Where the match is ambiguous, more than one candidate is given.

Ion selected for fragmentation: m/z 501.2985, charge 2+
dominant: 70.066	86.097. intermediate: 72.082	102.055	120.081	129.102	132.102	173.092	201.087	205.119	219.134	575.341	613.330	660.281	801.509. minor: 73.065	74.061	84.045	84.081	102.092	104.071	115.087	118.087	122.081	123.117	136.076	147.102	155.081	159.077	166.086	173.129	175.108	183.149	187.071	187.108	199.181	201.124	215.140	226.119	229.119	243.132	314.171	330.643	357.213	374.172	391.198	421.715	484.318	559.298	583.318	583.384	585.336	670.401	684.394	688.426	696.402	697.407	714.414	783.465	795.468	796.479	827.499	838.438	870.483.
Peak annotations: imm(V) at 72.082; imm(E-H2O) at 84.045; imm(K-NH3) at 84.081; imm(L/I) at 86.097; imm(E) at 102.055; y1 at 132.102; a2 at 173.092; internal VS at 187.108; b2 at 201.087; y2-H2O at 201.124; internal EL-CO at 215.140; y2 at 219.134; internal EV at 229.119; internal EL at 243.132; b3 at 314.171; internal KEV at 357.213; y5 at 575.341; b6 at 684.394; y6 at 688.426; b7 at 783.465; y7 at 801.509
Candidates, best first:
- AELIKEVSL 99%
Modifications: none
Molecular formula: C45H80N10O15
Precursor error: +2.0 ppm
Explained intensity: 53%
Bond coverage: 6 of 8
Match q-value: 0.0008
Observed mass: 1000.582 Da

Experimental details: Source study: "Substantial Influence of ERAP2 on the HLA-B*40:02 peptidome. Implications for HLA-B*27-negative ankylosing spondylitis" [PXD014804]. Taxon: Homo sapiens. Note that the peptides were measured with no protease digestion. How were the spectra acquired? On Q Exactive, using HCD.